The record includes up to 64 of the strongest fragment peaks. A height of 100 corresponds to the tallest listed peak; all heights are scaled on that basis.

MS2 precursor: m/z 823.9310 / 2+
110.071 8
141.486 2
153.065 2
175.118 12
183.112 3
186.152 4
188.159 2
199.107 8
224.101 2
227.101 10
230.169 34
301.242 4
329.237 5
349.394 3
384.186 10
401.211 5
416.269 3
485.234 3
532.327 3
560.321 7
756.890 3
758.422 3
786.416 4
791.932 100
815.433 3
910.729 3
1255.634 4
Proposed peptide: [+229.1629]-VSGSPEVM[+15.9949]LTPER
How sure: very strong
Molecular formula: C67[13C]4H120N17[15N]O24S | Matched intensity: 77% | Backbone bonds with an ion: 6 of 12 | Residues the ladder does not order: G3-S4, P5-E6, V7-T10, P11-E12
Annotated peaks: y1 (175.118) | y3 (401.211) | b1 (329.237) | b2 (416.269) | b4 (560.321) | b6 (786.416) | y3-17 (384.186) | y4-17 (485.234) | a1 (301.242) | a4 (532.327) | a6 (758.422) | prec-64^2 (791.932) | whole tag (230.169)

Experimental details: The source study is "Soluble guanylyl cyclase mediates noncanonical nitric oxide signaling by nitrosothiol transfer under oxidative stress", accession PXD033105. Species listed for the study: Mus musculus and Rattus norvegicus. Cleaved with trypsin. Instrument of acquisition: Q Exactive HF.